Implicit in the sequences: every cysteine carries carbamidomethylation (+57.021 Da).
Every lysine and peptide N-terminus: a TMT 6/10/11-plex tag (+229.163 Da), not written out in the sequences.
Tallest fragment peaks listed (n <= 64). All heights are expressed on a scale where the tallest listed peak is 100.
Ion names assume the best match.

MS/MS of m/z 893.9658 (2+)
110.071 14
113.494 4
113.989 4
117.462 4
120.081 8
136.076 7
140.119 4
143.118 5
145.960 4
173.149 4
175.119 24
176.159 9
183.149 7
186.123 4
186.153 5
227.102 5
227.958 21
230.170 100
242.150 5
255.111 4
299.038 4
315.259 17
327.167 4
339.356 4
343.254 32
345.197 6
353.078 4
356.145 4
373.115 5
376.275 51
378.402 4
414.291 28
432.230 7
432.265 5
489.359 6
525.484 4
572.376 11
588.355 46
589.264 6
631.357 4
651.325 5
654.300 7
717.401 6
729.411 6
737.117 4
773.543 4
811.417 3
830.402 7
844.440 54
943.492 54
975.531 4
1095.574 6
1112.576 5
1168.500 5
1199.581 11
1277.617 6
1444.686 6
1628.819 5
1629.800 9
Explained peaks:
mz,ion
376.275,y1
588.355,y3
717.401,y4
943.492,y6
1444.686,y10
343.254,b1
414.291,b2
729.411,b4
844.440,b5
1199.581,b8
315.259,a1
572.376,a3
227.102,int. PE
356.145,int. PEE
230.170,tag ion
Proposed peptide: IAWEDPEEPDK 0.99
Modifications: only the fixed ones
Molecular formula: C75[13C]8H125N15[15N]2O26
Calculated monoisotopic mass: 1785.9191 Da
Explained intensity: 61%
From protein: Acetyl-CoA carboxylase, isoform A (Acc, A1Z784)
Position in protein: 1867-1877
Organism: Drosophila melanogaster

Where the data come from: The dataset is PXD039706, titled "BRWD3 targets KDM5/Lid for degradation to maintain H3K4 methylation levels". Taxonomy: Drosophila melanogaster. The sample: material: embryos; time: 18-24 h after egg laying; extract: anti-HA immunoprecipitation; mixed conditions: BRWD3-HA IP and Oregon-R control IP, 3 replicates each. Proteolysis: trypsin. The peptide ions were fragmented by HCD; the mass spectrometer was Orbitrap Fusion.